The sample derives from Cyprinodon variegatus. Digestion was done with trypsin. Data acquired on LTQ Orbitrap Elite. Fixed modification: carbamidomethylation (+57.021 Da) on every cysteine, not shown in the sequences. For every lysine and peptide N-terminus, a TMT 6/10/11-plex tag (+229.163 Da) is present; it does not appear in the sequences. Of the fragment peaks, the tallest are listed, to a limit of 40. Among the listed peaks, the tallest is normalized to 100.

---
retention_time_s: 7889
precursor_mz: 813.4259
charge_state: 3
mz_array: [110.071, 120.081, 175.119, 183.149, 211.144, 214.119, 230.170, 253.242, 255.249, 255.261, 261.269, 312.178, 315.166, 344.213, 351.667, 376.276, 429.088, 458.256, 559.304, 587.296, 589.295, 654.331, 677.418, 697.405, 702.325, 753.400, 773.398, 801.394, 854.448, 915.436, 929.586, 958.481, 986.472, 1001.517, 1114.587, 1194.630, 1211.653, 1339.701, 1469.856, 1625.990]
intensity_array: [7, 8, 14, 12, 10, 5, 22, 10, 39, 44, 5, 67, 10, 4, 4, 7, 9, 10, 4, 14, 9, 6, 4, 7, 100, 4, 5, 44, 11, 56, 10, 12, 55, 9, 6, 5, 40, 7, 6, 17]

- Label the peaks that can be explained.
  110.071 imm(H)
120.081 imm(F)
175.119 y1
183.149 internal-PL-CO
211.144 internal-PL
214.119 internal-VN
230.170 intact tag
312.178 y2
315.166 internal-TVN
344.213 b1
458.256 b2
559.304 a3
587.296 b3
654.331 y5
702.325 b4
753.400 y6
773.398 a5
801.394 b5
854.448 y7
915.436 b6
958.481 a7
986.472 b7
1001.517 y8
1194.630 y10-NH3
1211.653 y10
1339.701 y11

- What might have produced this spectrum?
  NNEDVNAIQPLFTVNIDHR
How sure: firm

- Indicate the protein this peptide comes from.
  Translocon-associated protein subunit delta (A0A3Q2DJS7), residues 115 to 133.

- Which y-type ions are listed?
  y1, y2, y5, y6, y7, y8, y10 and y11.

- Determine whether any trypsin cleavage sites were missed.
  Count: 0.

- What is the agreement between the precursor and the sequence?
  m/z (calc) = 813.4257; error = +0.2 ppm.